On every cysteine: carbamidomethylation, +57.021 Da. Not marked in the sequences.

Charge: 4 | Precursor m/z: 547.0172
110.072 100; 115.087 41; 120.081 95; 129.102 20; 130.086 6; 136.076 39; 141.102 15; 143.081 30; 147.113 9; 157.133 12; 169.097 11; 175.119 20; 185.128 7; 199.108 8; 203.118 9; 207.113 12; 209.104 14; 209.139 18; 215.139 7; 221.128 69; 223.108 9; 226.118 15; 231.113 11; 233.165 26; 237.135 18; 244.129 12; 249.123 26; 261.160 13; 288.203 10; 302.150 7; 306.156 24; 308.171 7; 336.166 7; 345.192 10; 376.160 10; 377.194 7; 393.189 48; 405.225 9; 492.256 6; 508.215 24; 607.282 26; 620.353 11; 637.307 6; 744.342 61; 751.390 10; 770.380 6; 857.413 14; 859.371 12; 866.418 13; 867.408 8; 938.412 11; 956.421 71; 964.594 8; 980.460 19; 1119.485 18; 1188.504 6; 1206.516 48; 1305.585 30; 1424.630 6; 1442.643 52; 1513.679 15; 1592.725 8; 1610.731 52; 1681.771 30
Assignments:
y1: 175.119
y2: 393.189
y3: 508.215
y4: 607.282
y5: 744.342
y6: 859.371
y7: 956.421
y8: 1119.485
y9: 1206.516
y10: 1305.585
y11: 1442.643
y12: 1513.679
y13: 1610.731
y14: 1681.771
b2: 143.081
b3: 244.129
y2-NH3: 376.160
y7-H2O: 938.412
y9-H2O: 1188.504
y11-H2O: 1424.630
y13-H2O: 1592.725
b3-H2O: 226.118
a2: 115.087
internal AP-CO: 141.102
internal IA-CO: 157.133
internal AP: 169.097
internal IA: 185.128
internal AH: 209.104
internal HV-CO: 209.139
internal TF-CO: 221.128
internal TF-H2O: 231.113
internal FI-CO: 233.165
internal HV: 237.135
internal TF: 249.123
internal FI: 261.160
internal PAH: 306.156
internal AHV: 308.171
internal APAH: 377.194
internal PAHV: 405.225
internal PAHVS: 492.256
immonium H: 110.072
immonium F: 120.081
immonium Y: 136.076
Peptide matches: {"AATFIAPAHVSYPDHVDW[+31.9898]R": "90%"}
Monoisotopic mass: 2184.0389 Da
Error: +0.4 ppm
Intensity explained: 85%
Order not fixed by the main ion series: F4-I5

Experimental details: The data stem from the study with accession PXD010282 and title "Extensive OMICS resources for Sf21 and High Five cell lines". The study's record names Spodoptera frugiperda and Trichoplusia ni. Recorded for this sample: strain: Sf21; material: cells; extract: tryptic peptides, high pH reversed-phase prefractionated; method: MaxQuant Andromeda peak list, HCD FTMS. Cleavage enzyme: trypsin. Fragment peaks have been charge-reduced to 1+ wherever their charge could be determined.